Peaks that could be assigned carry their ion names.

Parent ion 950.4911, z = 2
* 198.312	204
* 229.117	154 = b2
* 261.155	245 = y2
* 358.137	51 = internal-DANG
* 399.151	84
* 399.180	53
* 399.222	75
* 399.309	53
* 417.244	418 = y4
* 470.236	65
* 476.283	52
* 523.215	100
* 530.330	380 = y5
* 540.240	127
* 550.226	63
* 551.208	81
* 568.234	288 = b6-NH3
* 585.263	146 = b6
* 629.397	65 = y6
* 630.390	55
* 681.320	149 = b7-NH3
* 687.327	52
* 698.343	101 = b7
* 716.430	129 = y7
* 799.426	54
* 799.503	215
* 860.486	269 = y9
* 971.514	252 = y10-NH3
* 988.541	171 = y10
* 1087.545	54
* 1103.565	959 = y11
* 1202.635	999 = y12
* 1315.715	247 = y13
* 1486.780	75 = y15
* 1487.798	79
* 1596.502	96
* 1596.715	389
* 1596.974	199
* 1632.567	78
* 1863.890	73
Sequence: IDANGNIVDQGSSVLGVNK
Assignment confidence: 99%
Monoisotopic mass: 1898.9698 Da
Intensity explained: 69%
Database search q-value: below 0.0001
Neutral mass: 1898.968 Da

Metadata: Material from Schistosoma mansoni was analysed. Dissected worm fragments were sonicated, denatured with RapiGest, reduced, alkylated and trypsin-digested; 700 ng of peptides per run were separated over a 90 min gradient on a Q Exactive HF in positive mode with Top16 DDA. The sample: material: esophageal fragment of adult worm; time: adult, 45 days after mouse infection. Proteolysis: trypsin. The peptides were measured on Q Exactive HF.